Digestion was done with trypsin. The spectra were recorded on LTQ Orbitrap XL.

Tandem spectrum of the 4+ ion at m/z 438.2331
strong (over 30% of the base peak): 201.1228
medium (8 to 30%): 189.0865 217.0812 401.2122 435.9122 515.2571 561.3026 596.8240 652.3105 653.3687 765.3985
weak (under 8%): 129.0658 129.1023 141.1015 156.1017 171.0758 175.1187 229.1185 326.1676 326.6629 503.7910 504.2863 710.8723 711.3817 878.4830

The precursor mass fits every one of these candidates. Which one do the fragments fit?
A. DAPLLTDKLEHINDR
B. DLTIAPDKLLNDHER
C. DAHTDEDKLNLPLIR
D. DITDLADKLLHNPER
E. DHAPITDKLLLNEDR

Which one? D, DITDLADKLLHNPER.

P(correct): 0.99
Explained peaks:
- a2, 201.1228
- y10^2+, 596.8240
- y3, 401.2122
- y11^2+, 653.3687
- int. TD, 217.0812
- y4, 515.2571
- y6, 765.3985
- y5, 652.3105
- y9^2+, 561.3026
- int. TD-CO, 189.0865
- y11^3+, 435.9122
- y1, 175.1187
- y8^2+, 503.7910
- y7, 878.4830
- b2, 229.1185
- y12^2+, 710.8723
- y5^2+, 326.6629